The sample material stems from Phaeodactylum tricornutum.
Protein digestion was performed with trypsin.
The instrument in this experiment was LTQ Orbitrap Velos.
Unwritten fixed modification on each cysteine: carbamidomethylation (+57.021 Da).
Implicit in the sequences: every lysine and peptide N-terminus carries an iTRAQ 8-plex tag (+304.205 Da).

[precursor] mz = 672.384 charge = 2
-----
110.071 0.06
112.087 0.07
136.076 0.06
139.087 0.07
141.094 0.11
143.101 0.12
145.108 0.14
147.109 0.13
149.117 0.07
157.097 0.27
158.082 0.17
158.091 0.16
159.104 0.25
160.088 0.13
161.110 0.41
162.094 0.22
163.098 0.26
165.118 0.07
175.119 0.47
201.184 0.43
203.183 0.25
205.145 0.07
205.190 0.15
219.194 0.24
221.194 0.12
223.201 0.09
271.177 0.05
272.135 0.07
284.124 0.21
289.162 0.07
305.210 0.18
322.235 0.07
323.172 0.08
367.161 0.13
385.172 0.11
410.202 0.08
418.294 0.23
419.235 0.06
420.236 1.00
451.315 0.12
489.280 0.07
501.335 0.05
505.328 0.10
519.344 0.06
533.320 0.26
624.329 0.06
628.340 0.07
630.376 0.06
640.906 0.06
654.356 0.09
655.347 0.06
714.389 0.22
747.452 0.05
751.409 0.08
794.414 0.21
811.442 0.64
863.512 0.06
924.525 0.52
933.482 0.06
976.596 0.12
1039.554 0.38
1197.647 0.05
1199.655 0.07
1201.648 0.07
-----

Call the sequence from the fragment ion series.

The neutral mass calculated from the precursor m/z 672.384 and charge 2+ is 1342.753 Da.

In the y series, reading runs from the C-terminus and begins at water plus a proton (19.018):
y1 175.119: +156.101 = R
y? 289.162: +114.043 = tentatively N, or G + G
y? 489.280: +200.118 = a gap (could be L/I + S, or T + V, in either order)
y? 714.389: +225.109 = a gap (could be P + Q, in either order)
y? 811.442: +97.053 = P
y? 924.525: +113.083 = L/I
MH+ exceeds the last y ion by 419.24, corresponding to D with the terminal +304.21

b ions: N-terminus first, starting mass one proton (1.007):
b1 420.236: +419.229 = D with the terminal +304.21
b2 533.320: +113.084 = L/I
b3 630.376: +97.056 = P

So far the sequence reads DLP[gap 225.109][gap 200.118][gap 114.043]R, with masses in place of the unread parts. I and L are not distinguished.

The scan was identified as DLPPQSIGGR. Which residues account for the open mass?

225.109 Da is PQ, whose residues add up to 225.111.
200.118 Da is SI, whose residues add up to 200.116.
114.043 Da is GG, whose residues add up to 114.043.
The whole peptide comes to 1342.751 Da, against 1342.753 measured.

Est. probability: 0.99
Peak annotations:
immonium R-NH3	112.09
y1-NH3	158.09
y1	175.12
y3-NH3	272.14
y3	289.16
tag ion	305.21
PPQ internal	323.17
PPQS internal	410.20
b1	420.24
y5	489.28
a2	505.33
b2	533.32
b3	630.38
y7	714.39
y8-NH3	794.41
y8	811.44
y9	924.53